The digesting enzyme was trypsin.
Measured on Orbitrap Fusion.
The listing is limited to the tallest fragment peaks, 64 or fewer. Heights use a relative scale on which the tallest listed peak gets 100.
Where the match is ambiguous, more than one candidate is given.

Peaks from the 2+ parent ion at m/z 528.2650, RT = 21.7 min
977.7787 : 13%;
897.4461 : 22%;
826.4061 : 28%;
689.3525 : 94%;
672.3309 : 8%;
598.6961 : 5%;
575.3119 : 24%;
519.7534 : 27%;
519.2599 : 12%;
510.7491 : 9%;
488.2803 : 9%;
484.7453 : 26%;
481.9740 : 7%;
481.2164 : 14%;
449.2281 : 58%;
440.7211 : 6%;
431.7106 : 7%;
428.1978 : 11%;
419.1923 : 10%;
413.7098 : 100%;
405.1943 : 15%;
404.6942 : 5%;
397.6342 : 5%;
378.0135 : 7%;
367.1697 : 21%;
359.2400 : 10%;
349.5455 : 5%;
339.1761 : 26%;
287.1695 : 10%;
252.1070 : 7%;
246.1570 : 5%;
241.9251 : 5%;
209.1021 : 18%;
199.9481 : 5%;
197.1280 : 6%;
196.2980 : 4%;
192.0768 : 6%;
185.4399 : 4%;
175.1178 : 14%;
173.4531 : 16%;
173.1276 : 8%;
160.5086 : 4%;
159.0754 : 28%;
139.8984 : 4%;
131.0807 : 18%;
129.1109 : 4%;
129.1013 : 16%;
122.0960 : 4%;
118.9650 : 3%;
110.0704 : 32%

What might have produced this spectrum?
* SAAHNSELAR (confidence 0.99)

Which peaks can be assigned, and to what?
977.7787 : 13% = ?;
897.4461 : 22% = y8;
826.4061 : 28% = y7;
689.3525 : 94% = y6;
672.3309 : 8% = y6-NH3;
598.6961 : 5% = ?;
575.3119 : 24% = y5;
519.7534 : 27% = prec-NH3++;
519.2599 : 12% = prec-H2O++;
510.7491 : 9% = ?;
488.2803 : 9% = y4;
484.7453 : 26% = y9++;
481.9740 : 7% = ?;
481.2164 : 14% = b5;
449.2281 : 58% = y8++;
440.7211 : 6% = ?;
431.7106 : 7% = ?;
428.1978 : 11% = ?;
419.1923 : 10% = ?;
413.7098 : 100% = y7++;
405.1943 : 15% = y7-NH3++;
404.6942 : 5% = ?;
397.6342 : 5% = ?;
378.0135 : 7% = ?;
367.1697 : 21% = b4;
359.2400 : 10% = y3;
349.5455 : 5% = ?;
339.1761 : 26% = a4;
287.1695 : 10% = ?;
252.1070 : 7% = HN internal;
246.1570 : 5% = y2;
241.9251 : 5% = ?;
209.1021 : 18% = AH internal;
199.9481 : 5% = ?;
197.1280 : 6% = ?;
196.2980 : 4% = ?;
192.0768 : 6% = ?;
185.4399 : 4% = ?;
175.1178 : 14% = y1;
173.4531 : 16% = ?;
173.1276 : 8% = ?;
160.5086 : 4% = ?;
159.0754 : 28% = b2;
139.8984 : 4% = ?;
131.0807 : 18% = a2;
129.1109 : 4% = ?;
129.1013 : 16% = ?;
122.0960 : 4% = ?;
118.9650 : 3% = ?;
110.0704 : 32% = immonium H

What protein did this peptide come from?
Acetolactate synthase-1/2/3 large subunit (ABID13_002312, A0AA41FDF1, Enterocloster citroniae), residues 593 to 602.

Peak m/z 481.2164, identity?
Peak at m/z 481.2164, assigned b5: the first 5 residues (SAAHN), charge 1+.

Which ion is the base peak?
The ion y7++ accounts for m/z 413.7098: the last 7 residues (HNSELAR), charge 2+.

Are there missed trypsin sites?
Zero.